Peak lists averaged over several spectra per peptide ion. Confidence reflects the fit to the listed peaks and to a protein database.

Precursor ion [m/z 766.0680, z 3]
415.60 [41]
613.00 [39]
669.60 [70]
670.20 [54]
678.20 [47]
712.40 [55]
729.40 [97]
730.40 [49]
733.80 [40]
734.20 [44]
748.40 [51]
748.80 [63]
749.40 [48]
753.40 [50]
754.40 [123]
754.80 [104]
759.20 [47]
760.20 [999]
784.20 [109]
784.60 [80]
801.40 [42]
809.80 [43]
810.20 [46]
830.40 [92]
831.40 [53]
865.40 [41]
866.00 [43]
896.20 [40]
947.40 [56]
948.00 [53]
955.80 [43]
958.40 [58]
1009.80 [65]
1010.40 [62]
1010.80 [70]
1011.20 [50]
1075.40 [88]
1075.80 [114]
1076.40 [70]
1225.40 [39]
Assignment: GSLQYEFASEILQTPLQLMK (fairly high, 90%)
Modifications: none | Chemical formula: C104H166N24O32S | Backbone bonds with an ion: 6 of 19 | Order taken from the database: G1-E6, F7-I11, P15-M19
Fragment annotation:
415.60 [41] ?
613.00 [39] ?
669.60 [70] ?
670.20 [54] ?
678.20 [47] b6+
712.40 [55] y6-NH3+
729.40 [97] y6+
730.40 [49] y6+ isotope
733.80 [40] b13++
734.20 [44] ?
748.40 [51] ?
748.80 [63] ?
749.40 [48] ?
753.40 [50] ?
754.40 [123] ?
754.80 [104] ?
759.20 [47] ?
760.20 [999] parent-H2O+++
784.20 [109] b14++
784.60 [80] ?
801.40 [42] ?
809.80 [43] y14++
810.20 [46] ?
830.40 [92] y7+
831.40 [53] y7+ isotope
865.40 [41] ?
866.00 [43] ?
896.20 [40] ?
947.40 [56] ?
948.00 [53] ?
955.80 [43] ?
958.40 [58] y8+
1009.80 [65] ?
1010.40 [62] ?
1010.80 [70] ?
1011.20 [50] ?
1075.40 [88] ?
1075.80 [114] b19++
1076.40 [70] ?
1225.40 [39] b11+

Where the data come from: Sampled organism(s): Danio rerio. The peptide ions were fragmented by CID. Fragment tolerance: 0.5 m/z.